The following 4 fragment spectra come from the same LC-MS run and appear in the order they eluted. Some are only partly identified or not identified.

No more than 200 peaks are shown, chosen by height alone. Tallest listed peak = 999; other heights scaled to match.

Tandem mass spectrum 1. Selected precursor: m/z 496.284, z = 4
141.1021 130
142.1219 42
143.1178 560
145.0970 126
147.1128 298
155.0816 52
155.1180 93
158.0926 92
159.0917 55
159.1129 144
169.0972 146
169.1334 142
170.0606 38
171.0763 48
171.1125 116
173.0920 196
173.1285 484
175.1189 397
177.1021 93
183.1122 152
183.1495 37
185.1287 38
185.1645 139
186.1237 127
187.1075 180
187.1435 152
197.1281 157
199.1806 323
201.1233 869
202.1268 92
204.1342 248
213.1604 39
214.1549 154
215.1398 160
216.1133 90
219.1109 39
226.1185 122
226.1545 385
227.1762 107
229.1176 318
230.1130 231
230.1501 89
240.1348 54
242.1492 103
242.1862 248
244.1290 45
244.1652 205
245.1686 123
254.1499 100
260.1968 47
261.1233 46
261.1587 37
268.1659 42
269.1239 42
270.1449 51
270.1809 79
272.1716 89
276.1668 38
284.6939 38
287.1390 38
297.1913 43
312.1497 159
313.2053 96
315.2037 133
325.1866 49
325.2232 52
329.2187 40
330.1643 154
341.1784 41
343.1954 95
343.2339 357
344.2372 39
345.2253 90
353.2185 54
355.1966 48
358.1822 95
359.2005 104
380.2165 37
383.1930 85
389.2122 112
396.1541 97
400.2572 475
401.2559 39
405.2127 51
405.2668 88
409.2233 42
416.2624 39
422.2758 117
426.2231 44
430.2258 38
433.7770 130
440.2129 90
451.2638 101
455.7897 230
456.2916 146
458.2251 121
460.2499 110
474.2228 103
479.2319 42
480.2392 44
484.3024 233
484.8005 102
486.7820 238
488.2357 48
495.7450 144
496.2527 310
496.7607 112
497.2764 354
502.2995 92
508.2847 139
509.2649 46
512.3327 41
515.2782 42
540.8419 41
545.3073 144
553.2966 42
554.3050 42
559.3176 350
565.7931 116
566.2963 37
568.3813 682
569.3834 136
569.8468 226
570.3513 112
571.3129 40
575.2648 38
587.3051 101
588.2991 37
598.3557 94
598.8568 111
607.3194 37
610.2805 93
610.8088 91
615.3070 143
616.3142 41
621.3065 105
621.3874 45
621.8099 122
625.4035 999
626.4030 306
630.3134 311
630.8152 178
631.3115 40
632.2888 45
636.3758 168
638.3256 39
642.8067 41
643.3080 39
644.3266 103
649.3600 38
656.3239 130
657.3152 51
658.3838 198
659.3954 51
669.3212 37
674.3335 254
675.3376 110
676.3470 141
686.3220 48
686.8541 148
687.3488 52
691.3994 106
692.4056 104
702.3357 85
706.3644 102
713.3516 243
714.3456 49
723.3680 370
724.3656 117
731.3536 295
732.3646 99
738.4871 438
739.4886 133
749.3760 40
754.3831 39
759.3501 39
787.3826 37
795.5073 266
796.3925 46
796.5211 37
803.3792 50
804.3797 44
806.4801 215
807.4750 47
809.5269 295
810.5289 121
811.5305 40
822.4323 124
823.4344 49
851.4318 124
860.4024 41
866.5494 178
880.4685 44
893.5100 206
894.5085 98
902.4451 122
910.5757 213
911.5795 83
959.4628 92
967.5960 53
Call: VTKEESIDLTAGIPKPVK[+57.0215]
Assignment confidence: 0.30
Alternative assignments: VTKEESIDLTAGIPK[+57.0215]PVK (0.20); VTK[+57.0215]EESIDLTAGIPKPVK (0.05); VTKEESID[+57.0215]LTAGIPKPVK (0.05)
Peak annotations (first sequence):
173.13 a2
183.11 b2-18
186.12 y1-18
187.11 y1-17
201.12 b2
202.13 b2 M+1
204.13 y1
230.11 internal-TAG
242.15 internal-AGI
268.17 internal-GIP
313.21 y5(2+)
325.22 internal-KPV
329.22 b3
330.16 internal-ESI
343.20 internal-LTAG
400.26 y3
422.28 internal-PKPV
433.78 y8(2+)
474.22 internal-KEES
484.30 y9(2+)
484.80 y9(2+) M+1
488.24 internal-TKEE
540.84 y10(2+)
587.31 b5
598.36 y11(2+)
598.86 y11(2+) M+1
625.40 y5
626.40 y5 M+1
656.32 b6-18
657.32 b6-17
674.33 b6
675.34 b6 M+1
738.49 y6
739.49 y6 M+1
795.51 y7
866.55 y8
902.45 b8
967.60 y9

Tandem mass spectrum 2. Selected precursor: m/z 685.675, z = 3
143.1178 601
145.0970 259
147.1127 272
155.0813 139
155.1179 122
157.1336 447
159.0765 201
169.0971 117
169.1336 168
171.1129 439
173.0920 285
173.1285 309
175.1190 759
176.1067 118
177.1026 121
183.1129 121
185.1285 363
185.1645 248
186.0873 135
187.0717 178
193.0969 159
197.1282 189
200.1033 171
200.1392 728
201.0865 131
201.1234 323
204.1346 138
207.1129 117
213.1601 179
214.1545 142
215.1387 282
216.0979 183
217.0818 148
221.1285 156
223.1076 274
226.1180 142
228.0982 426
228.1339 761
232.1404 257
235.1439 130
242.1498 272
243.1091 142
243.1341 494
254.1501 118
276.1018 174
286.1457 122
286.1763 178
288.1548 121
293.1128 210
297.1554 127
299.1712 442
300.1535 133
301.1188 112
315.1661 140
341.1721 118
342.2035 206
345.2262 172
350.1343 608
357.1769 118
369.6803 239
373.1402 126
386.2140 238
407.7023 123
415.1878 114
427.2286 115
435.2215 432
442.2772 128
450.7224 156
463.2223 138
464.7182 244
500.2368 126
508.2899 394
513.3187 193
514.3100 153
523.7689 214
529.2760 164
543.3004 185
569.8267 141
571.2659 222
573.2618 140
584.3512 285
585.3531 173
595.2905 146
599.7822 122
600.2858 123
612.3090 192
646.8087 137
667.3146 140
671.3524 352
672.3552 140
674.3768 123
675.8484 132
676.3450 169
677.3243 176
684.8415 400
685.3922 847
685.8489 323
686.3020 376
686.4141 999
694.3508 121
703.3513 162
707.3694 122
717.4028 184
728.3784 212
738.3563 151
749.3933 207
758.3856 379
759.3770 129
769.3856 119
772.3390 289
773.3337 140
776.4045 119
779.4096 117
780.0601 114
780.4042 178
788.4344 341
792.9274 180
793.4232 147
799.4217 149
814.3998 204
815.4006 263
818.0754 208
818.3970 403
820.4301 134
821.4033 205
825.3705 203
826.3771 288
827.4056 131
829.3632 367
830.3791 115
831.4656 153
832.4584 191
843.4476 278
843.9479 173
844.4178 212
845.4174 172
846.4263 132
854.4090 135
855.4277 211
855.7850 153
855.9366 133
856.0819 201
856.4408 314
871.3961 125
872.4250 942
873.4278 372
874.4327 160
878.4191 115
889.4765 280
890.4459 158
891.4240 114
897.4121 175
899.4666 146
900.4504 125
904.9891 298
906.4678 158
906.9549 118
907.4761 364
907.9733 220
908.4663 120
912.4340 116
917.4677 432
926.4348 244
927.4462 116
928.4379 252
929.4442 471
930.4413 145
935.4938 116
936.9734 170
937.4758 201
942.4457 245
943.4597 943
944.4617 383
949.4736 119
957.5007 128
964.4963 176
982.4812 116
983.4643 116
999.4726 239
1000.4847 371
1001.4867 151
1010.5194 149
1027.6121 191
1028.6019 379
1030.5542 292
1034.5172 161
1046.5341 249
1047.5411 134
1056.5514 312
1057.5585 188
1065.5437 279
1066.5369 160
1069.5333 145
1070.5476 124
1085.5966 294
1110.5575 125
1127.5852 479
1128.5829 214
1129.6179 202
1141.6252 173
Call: [+57.0215]-AVAQGQC[+57.0215]GVALANSYYLGR
Assignment confidence: 0.55
Peak annotations:
175.12 y1
200.14 a2
228.13 b2
232.14 y2
299.17 b3
345.23 y3
427.23 b4
463.22 y8-18(2+)
508.29 y4
595.29 b6-17
612.31 b6
671.35 y5
672.36 y5 M+1
758.39 y6
772.34 b7
829.36 b8
854.41 y7-18
872.43 y7
873.43 y7 M+1
874.43 y7 M+2
926.43 y8-17
927.45 y8-17 M+1
928.44 b9
943.46 y8
944.46 y8 M+1
999.47 b10
1056.55 y9
1057.56 y9 M+1
1110.56 y10-17
1127.59 y10
1128.58 y10 M+1

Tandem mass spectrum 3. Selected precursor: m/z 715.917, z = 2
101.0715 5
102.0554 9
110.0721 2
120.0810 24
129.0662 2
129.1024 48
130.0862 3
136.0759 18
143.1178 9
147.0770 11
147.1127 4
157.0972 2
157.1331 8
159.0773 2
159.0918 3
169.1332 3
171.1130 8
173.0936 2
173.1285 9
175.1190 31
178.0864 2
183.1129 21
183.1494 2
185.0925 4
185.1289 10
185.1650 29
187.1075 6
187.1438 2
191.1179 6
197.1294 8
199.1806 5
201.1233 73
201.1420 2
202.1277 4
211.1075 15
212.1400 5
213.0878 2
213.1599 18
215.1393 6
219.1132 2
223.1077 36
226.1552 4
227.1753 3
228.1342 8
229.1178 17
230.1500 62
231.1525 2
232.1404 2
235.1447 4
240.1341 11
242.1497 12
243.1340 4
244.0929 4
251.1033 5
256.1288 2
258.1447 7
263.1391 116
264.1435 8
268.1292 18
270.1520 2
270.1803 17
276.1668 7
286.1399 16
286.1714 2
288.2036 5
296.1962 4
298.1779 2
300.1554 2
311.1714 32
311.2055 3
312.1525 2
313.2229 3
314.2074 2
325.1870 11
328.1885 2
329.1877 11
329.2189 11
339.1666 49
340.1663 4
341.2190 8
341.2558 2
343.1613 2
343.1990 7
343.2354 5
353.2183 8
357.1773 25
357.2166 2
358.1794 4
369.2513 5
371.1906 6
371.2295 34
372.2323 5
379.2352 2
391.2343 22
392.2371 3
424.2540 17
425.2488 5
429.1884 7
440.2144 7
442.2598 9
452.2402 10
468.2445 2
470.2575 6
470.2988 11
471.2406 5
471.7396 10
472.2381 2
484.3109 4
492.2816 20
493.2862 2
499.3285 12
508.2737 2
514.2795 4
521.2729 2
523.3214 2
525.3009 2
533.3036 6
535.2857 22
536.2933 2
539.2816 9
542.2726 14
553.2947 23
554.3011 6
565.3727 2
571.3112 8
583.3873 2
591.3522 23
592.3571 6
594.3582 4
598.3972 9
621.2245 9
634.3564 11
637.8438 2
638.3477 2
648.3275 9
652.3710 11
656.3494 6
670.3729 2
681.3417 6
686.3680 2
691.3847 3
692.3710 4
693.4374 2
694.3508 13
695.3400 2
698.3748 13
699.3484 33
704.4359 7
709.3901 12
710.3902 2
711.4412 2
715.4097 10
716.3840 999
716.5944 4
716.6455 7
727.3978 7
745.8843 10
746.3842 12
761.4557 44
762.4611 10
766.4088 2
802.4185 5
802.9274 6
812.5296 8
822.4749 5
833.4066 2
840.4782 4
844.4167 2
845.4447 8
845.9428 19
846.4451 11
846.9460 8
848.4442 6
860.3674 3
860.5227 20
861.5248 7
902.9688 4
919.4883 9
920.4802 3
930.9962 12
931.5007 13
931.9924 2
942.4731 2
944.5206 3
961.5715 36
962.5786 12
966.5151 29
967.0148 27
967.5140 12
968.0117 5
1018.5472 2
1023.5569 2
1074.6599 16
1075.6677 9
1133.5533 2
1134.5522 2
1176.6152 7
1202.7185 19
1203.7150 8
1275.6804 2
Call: EVGALTVGIVTKPF
Assignment confidence: 0.99
Peak annotations:
101.07 internal-GA-28
102.06 a1
120.08 F immonium
129.07 internal-GA
129.10 internal-VG-28
143.12 internal-GI-28
157.10 internal-VG
157.13 internal-AL-28
171.11 internal-GI
185.13 internal-AL
185.17 internal-IV-28
187.14 internal-LT-28
197.13 internal-LT-18
201.12 a2
202.13 a2 M+1
211.11 b2-18
212.14 internal-TK-18
213.16 internal-IV
215.14 internal-LT
226.16 internal-KP
228.13 internal-VGA
229.12 b2
230.15 internal-TK
231.15 internal-TK M+1
242.15 internal-GAL
258.14 a3
263.14 y2
264.14 y2 M+1
268.13 b3-18
270.18 internal-VGI
286.14 b3
296.20 internal-LTV-18
311.21 internal-VTK-18
314.21 internal-LTV
329.22 internal-VTK
339.17 b4-18
340.17 b4-18 M+1
341.22 internal-VGAL
343.20 internal-GALT
357.18 b4
358.18 b4 M+1
369.25 internal-VGIV
371.23 internal-LTVG
372.23 internal-LTVG M+1
391.23 y3
392.24 y3 M+1
470.26 b5
492.28 y4
493.29 y4 M+1
553.29 b6-18
554.30 b6-18 M+1
571.31 b6
591.35 y5
592.36 y5 M+1
652.37 b7-18
670.37 b7
704.44 y6
709.39 b8-18
710.39 b8-18 M+1
727.40 b8
761.46 y7
762.46 y7 M+1
822.47 b9-18
840.48 b9
860.52 y8
861.52 y8 M+1
961.57 y9
962.58 y9 M+1
1074.66 y10
1075.67 y10 M+1
1202.72 y12
1203.72 y12 M+1

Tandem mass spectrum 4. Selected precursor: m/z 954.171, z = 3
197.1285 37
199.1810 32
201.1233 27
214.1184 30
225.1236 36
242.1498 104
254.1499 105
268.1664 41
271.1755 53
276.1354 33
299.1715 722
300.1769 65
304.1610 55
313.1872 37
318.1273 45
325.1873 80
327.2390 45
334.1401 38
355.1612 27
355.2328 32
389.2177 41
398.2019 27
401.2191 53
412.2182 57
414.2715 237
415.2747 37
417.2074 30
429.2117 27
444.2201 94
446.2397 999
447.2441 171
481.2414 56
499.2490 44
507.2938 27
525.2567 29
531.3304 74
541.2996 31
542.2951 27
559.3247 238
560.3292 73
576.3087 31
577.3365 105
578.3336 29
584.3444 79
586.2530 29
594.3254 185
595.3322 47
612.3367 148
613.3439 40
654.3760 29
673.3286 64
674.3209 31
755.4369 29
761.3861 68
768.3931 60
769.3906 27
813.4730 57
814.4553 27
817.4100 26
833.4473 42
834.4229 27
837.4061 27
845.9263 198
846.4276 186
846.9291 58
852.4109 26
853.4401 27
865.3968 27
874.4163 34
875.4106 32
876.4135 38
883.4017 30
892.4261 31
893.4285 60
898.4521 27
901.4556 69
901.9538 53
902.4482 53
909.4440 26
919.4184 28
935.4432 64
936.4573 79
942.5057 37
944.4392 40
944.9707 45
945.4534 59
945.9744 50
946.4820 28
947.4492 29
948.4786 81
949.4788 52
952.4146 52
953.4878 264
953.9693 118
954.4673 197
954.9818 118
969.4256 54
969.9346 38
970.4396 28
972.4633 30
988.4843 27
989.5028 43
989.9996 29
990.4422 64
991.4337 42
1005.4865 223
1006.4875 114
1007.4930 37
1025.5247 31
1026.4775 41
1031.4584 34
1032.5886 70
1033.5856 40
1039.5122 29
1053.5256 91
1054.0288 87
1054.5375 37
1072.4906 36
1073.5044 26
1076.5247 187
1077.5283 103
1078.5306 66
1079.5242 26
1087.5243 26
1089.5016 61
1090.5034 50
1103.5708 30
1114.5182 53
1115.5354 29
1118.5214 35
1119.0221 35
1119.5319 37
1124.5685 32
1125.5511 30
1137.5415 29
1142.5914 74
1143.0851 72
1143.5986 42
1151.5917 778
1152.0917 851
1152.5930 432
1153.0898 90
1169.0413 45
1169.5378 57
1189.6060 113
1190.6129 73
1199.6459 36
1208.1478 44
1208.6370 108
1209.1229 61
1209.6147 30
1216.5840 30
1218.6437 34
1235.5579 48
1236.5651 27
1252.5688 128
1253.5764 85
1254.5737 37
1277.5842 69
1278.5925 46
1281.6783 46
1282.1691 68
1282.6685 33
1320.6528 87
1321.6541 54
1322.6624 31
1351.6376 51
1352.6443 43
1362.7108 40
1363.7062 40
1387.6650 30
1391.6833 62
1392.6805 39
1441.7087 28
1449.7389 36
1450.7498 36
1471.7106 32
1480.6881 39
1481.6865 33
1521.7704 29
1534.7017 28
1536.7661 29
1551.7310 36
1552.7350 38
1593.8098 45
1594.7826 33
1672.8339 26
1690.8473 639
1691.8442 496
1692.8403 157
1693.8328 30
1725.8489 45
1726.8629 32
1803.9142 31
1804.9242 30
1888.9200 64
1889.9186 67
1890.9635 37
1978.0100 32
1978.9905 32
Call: [+57.0215]-LQFIPVGASSLPGSSGSYLEHVYPGIK
Assignment confidence: 0.70
Peak annotations:
197.13 internal-PV
201.12 internal-SL
254.15 internal-PVG
268.17 internal-LPG
271.18 a2
276.14 internal-QF
299.17 b2
300.18 b2 M+1
325.19 internal-PVGA
389.22 internal-QFI
412.22 internal-PVGAS
414.27 y4
415.27 y4 M+1
429.21 b3-17
446.24 b3
447.24 b3 M+1
499.25 internal-PVGASS
531.33 a4
542.30 b4-17
559.32 b4
560.33 b4 M+1
577.34 y5
755.44 b6
813.47 y7
837.41 y16-17(2+)
845.93 y16(2+)
846.43 y16(2+) M+1
846.93 y16(2+) M+2
942.51 y8
945.97 y18(2+)
946.48 y18(2+) M+1
989.50 y19(2+)
990.00 y19(2+) M+1
1053.53 y21(2+)
1054.03 y21(2+) M+1
1054.54 y21(2+) M+2
1142.59 b22(2+)
1143.09 b22(2+) M+1
1151.59 y23(2+)
1152.09 y23(2+) M+1
1152.59 y23(2+) M+2
1153.09 y23(2+) M+3
1208.15 y24(2+)
1218.64 y10
1281.68 y25(2+)
1282.17 y25(2+) M+1
1282.67 y25(2+) M+2
1362.71 y12
1363.71 y12 M+1
1449.74 y13
1450.75 y13 M+1
1536.77 y14
1593.81 y15
1672.83 y16-18
1690.85 y16
1691.84 y16 M+1
1692.84 y16 M+2
1693.83 y16 M+3
1803.91 y17
1804.92 y17 M+1
1890.96 y18
1978.01 y19

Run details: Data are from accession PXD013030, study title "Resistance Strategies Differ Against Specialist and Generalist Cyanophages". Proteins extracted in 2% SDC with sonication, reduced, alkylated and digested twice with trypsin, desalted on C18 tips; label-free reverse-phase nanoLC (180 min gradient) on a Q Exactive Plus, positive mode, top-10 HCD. Experimental condition: organism: Synechococcus; treatment: cyanophage infection. Enzyme used for proteolysis: trypsin. Fragment ions were generated by HCD.